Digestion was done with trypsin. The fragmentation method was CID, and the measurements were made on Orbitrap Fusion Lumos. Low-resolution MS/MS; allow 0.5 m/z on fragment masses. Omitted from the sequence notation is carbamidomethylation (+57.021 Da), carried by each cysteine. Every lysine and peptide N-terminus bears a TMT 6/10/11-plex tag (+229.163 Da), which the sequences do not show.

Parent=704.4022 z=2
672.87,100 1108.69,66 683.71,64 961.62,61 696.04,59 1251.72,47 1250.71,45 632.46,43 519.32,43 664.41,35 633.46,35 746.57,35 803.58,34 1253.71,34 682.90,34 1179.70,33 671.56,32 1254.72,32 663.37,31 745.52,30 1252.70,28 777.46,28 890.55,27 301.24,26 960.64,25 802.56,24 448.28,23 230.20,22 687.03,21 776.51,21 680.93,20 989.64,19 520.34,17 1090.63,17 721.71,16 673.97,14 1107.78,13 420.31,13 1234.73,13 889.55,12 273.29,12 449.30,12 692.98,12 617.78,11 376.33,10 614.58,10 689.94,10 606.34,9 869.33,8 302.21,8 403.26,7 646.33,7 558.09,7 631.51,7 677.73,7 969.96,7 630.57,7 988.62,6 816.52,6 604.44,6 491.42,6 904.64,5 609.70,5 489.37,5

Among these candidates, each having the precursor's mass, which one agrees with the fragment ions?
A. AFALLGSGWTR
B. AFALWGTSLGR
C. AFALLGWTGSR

C
Count the b and y ions that match: 12 for A, 8 for B and 14 for C.

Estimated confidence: 99%
Annotated peaks:
a1: 273.29
b1: 301.24
y4-NH3: 403.26
a2 or y4: 420.31
b2: 448.28
a3: 491.42
b3: 519.32
b3 isotope: 520.34
a4: 604.44
y5: 606.34
b4: 632.46
y6-NH3: 646.33
y6: 663.37
b5: 745.52
y7: 776.51
b6: 802.56
y8: 889.55
y9: 960.64
b7: 988.62
y10-NH3: 1090.63
y10: 1107.78